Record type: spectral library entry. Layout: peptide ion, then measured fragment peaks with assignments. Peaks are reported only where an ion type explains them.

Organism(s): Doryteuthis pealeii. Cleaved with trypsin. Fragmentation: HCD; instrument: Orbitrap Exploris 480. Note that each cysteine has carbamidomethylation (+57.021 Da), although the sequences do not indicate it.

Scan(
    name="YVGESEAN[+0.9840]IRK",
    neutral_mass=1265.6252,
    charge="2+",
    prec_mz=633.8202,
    mzs=np.array([136.076, 147.113, 157.097, 159.076, 187.072, 189.087, 199.072, 217.082, 235.144, 256.093, 263.139, 270.192, 274.104, 286.140, 286.188, 303.214, 320.160, 399.271, 403.146, 409.722, 416.298, 465.238, 502.754, 531.325, 552.288, 602.363, 731.405, 800.428, 818.436, 929.467, 947.480, 986.490, 1004.500, 1103.569]),
    intensities=np.array([92.7, 6.0, 2.1, 2.9, 4.6, 1.8, 1.6, 2.7, 100.0, 1.5, 18.2, 1.2, 3.2, 2.3, 1.1, 3.5, 8.1, 1.3, 1.6, 3.6, 36.1, 1.7, 7.9, 4.4, 5.6, 12.1, 6.9, 1.4, 30.4, 1.7, 6.6, 5.6, 96.9, 7.4]),
    ann=["Imm-Y", "y1", "internal VG", "internal GE-CO", "internal GE", "internal ES-CO", "internal ES-H2O", "internal ES", "a2", "internal GES-H2O", "b2", "internal IR", "internal GES", "internal VGE", "y2-NH3", "y2", "b3", "y3-NH3", "internal GESE", "y7 2+", "y3", "y8-H2O 2+", "y9 2+", "y4", "y10 2+", "y5", "y6", "y7-H2O", "y7", "y8-H2O", "y8", "y9-H2O", "y9", "y10"]
)
Certainty: high

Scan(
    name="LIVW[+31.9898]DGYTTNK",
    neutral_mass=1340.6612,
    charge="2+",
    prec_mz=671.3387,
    mzs=np.array([147.113, 185.165, 199.181, 213.160, 227.176, 244.129, 261.156, 318.146, 322.140, 334.104, 336.119, 345.177, 362.204, 391.125, 433.172, 437.167, 445.241, 446.224, 463.251, 490.195, 554.189, 626.314, 683.336, 780.353, 781.341, 798.362, 998.419, 999.407, 1016.432, 1097.491, 1115.501, 1228.584]),
    intensities=np.array([10.8, 6.9, 100.0, 2.4, 39.6, 3.5, 11.8, 4.0, 2.2, 3.3, 2.9, 1.8, 14.1, 5.2, 3.9, 1.6, 1.8, 1.4, 19.2, 3.7, 3.4, 3.6, 19.4, 1.8, 1.6, 17.4, 1.9, 9.1, 21.5, 3.9, 35.8, 3.1]),
    ann=["y1", "internal IV-CO", "a2", "internal IV", "b2", "y2-NH3", "y2", "internal VW[+31.9898]", "internal GYT", "internal W[+31.9898]D", "internal DGY", "y3-NH3", "y3", "internal W[+31.9898]DG", "internal VW[+31.9898]D", "internal DGYT", "y4-H2O", "y4-NH3", "y4", "internal VW[+31.9898]DG", "internal W[+31.9898]DGY", "y5", "y6", "y7-H2O", "y7-NH3", "y7", "y8-H2O", "y8-NH3", "y8", "y9-H2O", "y9", "y10"]
)
Certainty: fairly high

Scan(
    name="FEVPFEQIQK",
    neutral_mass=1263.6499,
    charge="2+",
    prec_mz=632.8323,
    mzs=np.array([147.113, 169.134, 197.129, 201.123, 217.134, 229.119, 240.099, 242.151, 245.129, 249.124, 257.162, 258.110, 258.145, 275.172, 277.118, 353.183, 371.193, 374.171, 376.187, 388.255, 405.177, 445.243, 498.304, 499.290, 502.230, 516.315, 615.314, 645.356, 743.372, 792.424, 872.452, 889.478, 988.549]),
    intensities=np.array([19.2, 3.0, 4.5, 4.8, 12.1, 2.8, 2.0, 5.2, 12.3, 80.3, 2.6, 4.4, 8.2, 5.4, 100.0, 2.3, 2.1, 11.6, 2.2, 6.0, 6.2, 18.5, 2.0, 3.4, 34.0, 6.3, 14.9, 9.9, 5.9, 12.1, 2.8, 52.0, 7.6]),
    ann=["y1", "internal VP-CO", "internal VP", "internal EV-CO", "internal PF-CO", "internal EV", "internal EQ-H2O", "internal QI", "internal PF", "a2", "y2-H2O", "internal EQ", "y2-NH3", "y2", "b2", "internal EQI-H2O", "internal EQI", "internal PFE", "b3", "y3", "internal FEQ", "y7 2+", "y4-H2O", "y4-NH3", "internal PFEQ", "y4", "internal PFEQI", "y5", "internal PFEQIQ", "y6", "y7-NH3", "y7", "y8"]
)
Certainty: high

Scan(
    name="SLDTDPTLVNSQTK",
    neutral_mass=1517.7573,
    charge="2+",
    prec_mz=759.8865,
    mzs=np.array([171.113, 173.128, 181.097, 189.087, 199.071, 199.108, 201.123, 216.098, 217.082, 229.118, 248.161, 294.181, 296.124, 298.139, 312.192, 314.098, 314.133, 316.150, 332.109, 358.209, 359.192, 376.218, 399.188, 411.259, 417.198, 427.218, 431.188, 463.251, 494.277, 514.213, 532.226, 559.284, 560.267, 577.294, 612.331, 676.362, 789.447, 872.487, 890.493, 969.538, 970.523, 987.546, 1102.575, 1203.622, 1300.643, 1318.649]),
    intensities=np.array([4.1, 100.0, 4.9, 6.1, 11.3, 5.7, 40.9, 2.5, 14.5, 4.5, 4.8, 5.3, 1.8, 2.8, 5.1, 13.6, 2.7, 21.0, 6.8, 2.4, 2.7, 2.8, 4.5, 3.7, 5.2, 2.3, 2.2, 12.9, 10.6, 5.4, 4.7, 3.1, 5.1, 28.6, 2.0, 24.3, 13.9, 2.0, 10.8, 7.2, 6.7, 78.3, 12.2, 7.5, 2.2, 8.8]),
    ann=["internal PT-CO", "a2", "internal PT-H2O", "internal DT-CO", "internal DT-H2O", "internal PT", "b2", "internal SQ", "internal DT", "internal LD", "y2", "internal PTL-H2O", "internal TDP-H2O", "b3-H2O", "internal PTL", "internal DTD-H2O", "internal TDP", "b3", "internal DTD", "y3-H2O", "y3-NH3", "y3", "b4-H2O", "internal PTLV", "b4", "internal DPTL", "internal NSQT", "y4", "y9 2+", "b5-H2O", "b5", "y5-H2O", "y5-NH3", "y5", "internal PTLVNS", "y6", "y7", "y8-H2O", "y8", "y9-H2O", "y9-NH3", "y9", "y10", "y11", "y12-H2O", "y12"]
)
Certainty: high

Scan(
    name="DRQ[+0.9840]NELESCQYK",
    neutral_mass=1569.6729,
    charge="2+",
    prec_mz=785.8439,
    mzs=np.array([248.070, 255.109, 272.136, 289.097, 292.166, 310.176, 376.129, 401.176, 420.224, 421.209, 438.235, 443.699, 487.218, 515.220, 598.265, 616.271, 627.237, 644.264, 685.298, 728.331, 729.354, 757.347, 776.836, 777.331, 814.342, 858.395, 869.363, 886.390, 927.426, 945.424, 955.413, 973.422, 1105.457, 1116.433, 1133.454, 1170.501, 1233.517, 1261.512, 1396.583, 1424.576]),
    intensities=np.array([13.3, 18.5, 10.4, 16.7, 14.3, 79.3, 11.7, 5.6, 13.9, 23.1, 9.5, 11.8, 10.1, 7.3, 14.4, 10.8, 8.3, 52.1, 31.1, 32.8, 11.3, 51.2, 12.4, 43.0, 17.1, 22.2, 5.2, 100.0, 13.0, 12.2, 17.5, 51.1, 35.7, 6.2, 51.0, 11.4, 66.4, 87.3, 42.8, 31.4]),
    ann=["internal SC", "b2-NH3", "b2", "internal CQ", "y2-H2O", "y2", "internal SCQ", "b3", "y3-H2O", "y3-NH3", "y3", "b7 2+", "b8 2+", "b4", "y4", "a5", "b5-NH3", "b5", "y5", "y11 2+", "a6", "b6", "precursor-H2O 2+", "precursor-NH3 2+", "y6", "a7", "b7-NH3", "b7", "y7", "a8", "b8-H2O", "b8", "a9", "b9-NH3", "b9", "y9", "a10", "b10", "a11", "b11"]
)
Certainty: high